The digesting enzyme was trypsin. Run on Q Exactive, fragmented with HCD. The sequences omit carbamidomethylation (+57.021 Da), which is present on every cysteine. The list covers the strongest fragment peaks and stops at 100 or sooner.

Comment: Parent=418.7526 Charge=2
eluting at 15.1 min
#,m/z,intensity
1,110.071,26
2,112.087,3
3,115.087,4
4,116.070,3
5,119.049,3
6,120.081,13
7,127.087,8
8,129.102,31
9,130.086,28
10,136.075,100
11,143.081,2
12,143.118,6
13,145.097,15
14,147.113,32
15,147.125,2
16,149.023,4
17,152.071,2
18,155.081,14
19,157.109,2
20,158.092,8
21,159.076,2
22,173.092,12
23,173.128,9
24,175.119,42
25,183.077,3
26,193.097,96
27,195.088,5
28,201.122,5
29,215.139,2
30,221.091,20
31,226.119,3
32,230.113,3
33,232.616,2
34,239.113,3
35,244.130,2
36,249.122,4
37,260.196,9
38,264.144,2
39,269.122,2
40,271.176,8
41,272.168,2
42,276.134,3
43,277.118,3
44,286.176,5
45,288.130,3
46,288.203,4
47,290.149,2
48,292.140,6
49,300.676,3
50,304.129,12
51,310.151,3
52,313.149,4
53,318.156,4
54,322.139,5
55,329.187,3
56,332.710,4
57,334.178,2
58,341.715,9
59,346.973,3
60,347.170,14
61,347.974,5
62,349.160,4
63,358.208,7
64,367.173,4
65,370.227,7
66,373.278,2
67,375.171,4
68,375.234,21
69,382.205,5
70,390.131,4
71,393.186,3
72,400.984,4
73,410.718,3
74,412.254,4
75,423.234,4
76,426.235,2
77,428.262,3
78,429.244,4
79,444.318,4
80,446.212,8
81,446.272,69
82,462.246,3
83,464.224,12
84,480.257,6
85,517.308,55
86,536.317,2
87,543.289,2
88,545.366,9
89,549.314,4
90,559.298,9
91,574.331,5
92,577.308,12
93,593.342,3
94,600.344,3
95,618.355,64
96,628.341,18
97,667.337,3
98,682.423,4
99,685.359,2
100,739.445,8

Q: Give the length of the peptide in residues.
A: 8 amino acid residues.

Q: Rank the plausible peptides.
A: PGHTALLK 99%

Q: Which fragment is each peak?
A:
imm H	110.07
a2+	127.09
y1-H2O+	129.10
y1-NH3+	130.09
y1+	147.11
b2+	155.08
b5++	232.62
y2+	260.20
a3+	264.14
int(TAL)	286.18
b3+	292.14
int(HTA)	310.15
y6-H2O++	332.71
y6++	341.72
int(GHTA)	367.17
y7++	370.23
y3+	373.28
b4+	393.19
int(HTAL)	423.23
y4+	444.32
b5-H2O+	446.21
b5+	464.22
y5+	545.37
a6+	549.31
b6-H2O+	559.30
b6+	577.31
y6+	682.42
y7+	739.45